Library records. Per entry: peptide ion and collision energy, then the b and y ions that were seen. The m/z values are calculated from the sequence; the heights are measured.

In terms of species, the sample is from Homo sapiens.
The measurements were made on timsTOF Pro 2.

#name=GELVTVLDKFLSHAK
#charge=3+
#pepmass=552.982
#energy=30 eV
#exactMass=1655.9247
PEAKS
peak 300.155 401 = b3,
peak 399.224 387 = b4,
peak 442.241 249 = y4,
peak 473.261 621 = y8(2+),
peak 529.803 999 = y9(2+),
peak 555.325 48 = y5,
peak 579.338 263 = y10(2+),
peak 599.340 306 = b6,
peak 629.861 497 = y11(2+),
peak 679.396 794 = y12(2+),
peak 702.393 205 = y6,
peak 735.938 406 = y13(2+),
peak 830.488 287 = y7,
peak 945.515 411 = y8,
peak 1157.668 43 = y10

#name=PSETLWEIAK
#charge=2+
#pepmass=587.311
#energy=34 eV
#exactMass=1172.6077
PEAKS
peak 331.234 858 = y3,
peak 646.356 781 = y5,
peak 714.346 487 = b6,
peak 843.388 653 = b7,
peak 860.488 768 = y7,
peak 1076.562 999 = y9

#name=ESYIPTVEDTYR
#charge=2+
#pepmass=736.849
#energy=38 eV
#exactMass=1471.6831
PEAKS
peak 338.182 130 = y2,
peak 380.145 326 = b3,
peak 439.230 99 = y3,
peak 493.229 191 = b4,
peak 554.257 154 = y4,
peak 590.282 104 = b5,
peak 683.299 118 = y5,
peak 782.368 92 = y6,
peak 790.398 91 = b7,
peak 883.416 105 = y7,
peak 919.441 50 = b8,
peak 980.468 999 = y8,
peak 1093.552 118 = y9,
peak 1256.616 62 = y10

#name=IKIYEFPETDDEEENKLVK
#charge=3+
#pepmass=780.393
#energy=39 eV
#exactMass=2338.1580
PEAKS
peak 242.186 472 = b2,
peak 355.270 505 = b3,
peak 359.265 280 = y3,
peak 487.360 187 = y4,
peak 494.769 351 = y8(2+),
peak 518.334 340 = b4,
peak 552.283 494 = y9(2+),
peak 601.403 533 = y5,
peak 609.796 324 = y10(2+),
peak 647.376 203 = b5,
peak 660.320 357 = y11(2+),
peak 676.324 604 = b11(2+),
peak 724.841 489 = y12(2+),
peak 730.446 549 = y6,
peak 773.368 521 = y13(2+),
peak 794.445 494 = b6,
peak 846.902 730 = y14(2+),
peak 859.488 604 = y7,
peak 869.888 368 = b14(2+),
peak 891.497 214 = b7,
peak 911.423 516 = y15(2+),
peak 988.531 384 = y8,
peak 990.957 637 = b16(2+),
peak 992.955 434 = y16(2+),
peak 1020.540 406 = b8,
peak 1047.499 187 = b17(2+),
peak 1049.497 999 = y17(2+),
peak 1103.558 335 = y9,
peak 1218.585 373 = y10,
peak 1236.615 368 = b10,
peak 1319.633 346 = y11,
peak 1351.642 511 = b11,
peak 1448.675 417 = y12,
peak 1480.684 60 = b12,
peak 1545.728 115 = y13,
peak 1609.727 165 = b13,
peak 1692.796 472 = y14

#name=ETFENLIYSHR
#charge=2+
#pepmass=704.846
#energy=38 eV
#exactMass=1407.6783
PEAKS
peak 231.098 722 = b2,
peak 312.178 186 = y2,
peak 399.210 564 = y3,
peak 507.209 288 = b4,
peak 562.273 999 = y4,
peak 621.251 451 = b5,
peak 675.357 796 = y5,
peak 734.336 474 = b6,
peak 788.441 395 = y6,
peak 847.420 248 = b7,
peak 902.484 547 = y7,
peak 1031.527 384 = y8,
peak 1178.595 56 = y9,
peak 1234.574 237 = b10,
peak 1279.643 418 = y10

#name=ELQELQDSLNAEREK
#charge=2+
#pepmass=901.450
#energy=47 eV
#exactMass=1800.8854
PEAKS
peak 371.193 484 = b3,
peak 432.257 380 = y3,
peak 500.235 428 = b4,
peak 613.319 349 = b5,
peak 632.336 611 = y5,
peak 746.379 555 = y6,
peak 856.405 230 = b7,
peak 859.463 452 = y7,
peak 946.495 999 = y8,
peak 1061.522 436 = y9,
peak 1189.581 619 = y10,
peak 1241.601 412 = b11,
peak 1302.665 380 = y11,
peak 1431.707 87 = y12,
peak 1559.766 214 = y13

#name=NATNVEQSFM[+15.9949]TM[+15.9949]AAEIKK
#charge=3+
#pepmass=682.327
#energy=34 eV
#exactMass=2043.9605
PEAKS
peak 275.208 289 = y2,
peak 287.135 189 = b3,
peak 401.178 208 = b4,
peak 500.246 224 = b5,
peak 588.372 89 = y5,
peak 659.409 235 = y6,
peak 708.847 355 = y12(2+),
peak 757.348 204 = b7,
peak 773.368 999 = y13(2+),
peak 806.444 96 = y7,
peak 822.902 501 = y14(2+),
peak 844.380 127 = b8,
peak 879.924 582 = y15(2+),
peak 907.492 239 = y8,
peak 930.448 301 = y16(2+),
peak 1054.527 305 = y9,
peak 1201.596 201 = y10,
peak 1288.628 158 = y11,
peak 1416.686 228 = y12